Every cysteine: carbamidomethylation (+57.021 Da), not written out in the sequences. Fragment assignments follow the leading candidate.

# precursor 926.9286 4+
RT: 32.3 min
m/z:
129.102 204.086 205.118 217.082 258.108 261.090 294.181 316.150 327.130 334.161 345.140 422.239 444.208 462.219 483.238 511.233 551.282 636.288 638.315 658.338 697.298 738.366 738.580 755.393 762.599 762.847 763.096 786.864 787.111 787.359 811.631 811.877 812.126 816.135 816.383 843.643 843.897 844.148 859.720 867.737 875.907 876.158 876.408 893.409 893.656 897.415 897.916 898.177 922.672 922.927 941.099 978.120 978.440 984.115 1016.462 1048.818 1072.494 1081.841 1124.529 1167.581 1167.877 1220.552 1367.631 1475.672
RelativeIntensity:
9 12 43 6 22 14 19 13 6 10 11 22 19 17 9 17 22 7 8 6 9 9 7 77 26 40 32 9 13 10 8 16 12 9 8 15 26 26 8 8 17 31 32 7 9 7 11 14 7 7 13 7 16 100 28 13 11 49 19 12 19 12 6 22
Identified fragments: 205.118 y2 +SV; 334.161 y3 +E; 462.219 y4 +Q; 658.338 y6 +PV; 755.393 y7 +P; 261.090 b2 +ME; 511.233 b4 +LH; 697.298 b6 +GE; 636.288 b13^2; 867.737 b26^3; 941.099 b28^3 +GY; 1475.672 b29^2 +E; 984.115 b29^3; 1016.462 b30^3 +P; 1048.818 b31^3 +P; 1081.841 b32^3 +V; 1124.529 b33^3 +Q; 316.150 y3-H2O; 444.208 y4-H2O; 738.366 y7-NH3; 483.238 a4; 922.672 p-NH3^4; 217.082 internal ES; 258.108 internal QE; 294.181 internal PPV; 327.130 internal QES-H2O; 345.140 internal QES; 422.239 internal PPVQ; 551.282 internal PPVQE; 638.315 internal PPVQES; 922.927 p-NH3^4 iso1
Sequence: MELHGEGSSSGKATGDETGAKVERADGYEPPVQESV
Probability correct: 90%
PTMs: none | Calculated monoisotopic mass: 3703.6908 Da | Explained intensity: 56% | Backbone bonds with an ion: 12 of 35 | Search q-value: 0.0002 | Source protein: Small ribosomal subunit protein eS1 (RPS3A, P61247) | Protein positions: 229-264 | Taxon: Homo sapiens | Precursor neutral mass: 3703.685 Da

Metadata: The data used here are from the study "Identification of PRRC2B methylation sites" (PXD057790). Sample from Homo sapiens. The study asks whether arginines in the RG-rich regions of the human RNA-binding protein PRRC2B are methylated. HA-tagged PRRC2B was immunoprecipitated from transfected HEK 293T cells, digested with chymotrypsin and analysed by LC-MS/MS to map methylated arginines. Experimental condition: strain: HEK 293T; extract: chymotrypsin digest. Protein digestion was performed with chymotrypsin. Spectra were recorded on Q Exactive using HCD fragmentation.